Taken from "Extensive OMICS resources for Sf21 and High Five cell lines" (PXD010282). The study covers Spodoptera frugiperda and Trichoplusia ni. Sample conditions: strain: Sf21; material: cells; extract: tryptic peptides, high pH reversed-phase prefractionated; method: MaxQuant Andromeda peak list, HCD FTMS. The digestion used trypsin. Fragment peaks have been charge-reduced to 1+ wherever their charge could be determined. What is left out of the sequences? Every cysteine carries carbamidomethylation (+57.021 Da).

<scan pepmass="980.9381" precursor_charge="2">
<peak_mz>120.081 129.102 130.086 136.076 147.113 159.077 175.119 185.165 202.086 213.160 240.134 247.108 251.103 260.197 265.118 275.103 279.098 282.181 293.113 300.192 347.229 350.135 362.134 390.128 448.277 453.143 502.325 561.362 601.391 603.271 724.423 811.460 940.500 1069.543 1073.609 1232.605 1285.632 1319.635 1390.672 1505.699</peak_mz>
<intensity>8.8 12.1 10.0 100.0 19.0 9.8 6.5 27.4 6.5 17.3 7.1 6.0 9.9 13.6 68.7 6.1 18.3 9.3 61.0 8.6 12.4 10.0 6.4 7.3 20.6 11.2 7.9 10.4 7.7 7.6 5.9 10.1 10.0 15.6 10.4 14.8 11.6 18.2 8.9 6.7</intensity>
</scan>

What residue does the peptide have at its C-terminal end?
K, lysine.

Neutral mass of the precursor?
Taking the proton mass 1.00728 off the m/z and then multiplying by 2 gives 1959.862 Da.

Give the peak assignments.
147.113 y1 +K
260.197 y2 +L
347.229 y3 +S
448.277 y4 +T
561.362 y5 +L
724.423 y6 +Y
811.460 y7 +S
940.500 y8 +E
1069.543 y9 +E
1232.605 y10 +Y
1319.635 y11 +S
1390.672 y12 +A
1505.699 y13 +D
293.113 b2 +YE
129.102 y1-H2O
130.086 y1-NH3
275.103 b2-H2O
265.118 a2
159.077 internal AS
251.103 internal SY
279.098 internal YD
350.135 internal YDA
136.076 Y immonium

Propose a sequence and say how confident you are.
YEYDASYEESYLTSLK (prob. 0.99)

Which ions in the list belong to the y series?
y1, y2, y3, y4, y5, y6, y7, y8, y9, y10, y11, y12 and y13.

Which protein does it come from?
YLP motif-containing protein 1 (LOC118267444, A0A9R0EIS7, Spodoptera frugiperda), residues 1005 to 1020 (not unique: other genes encoding it, 1).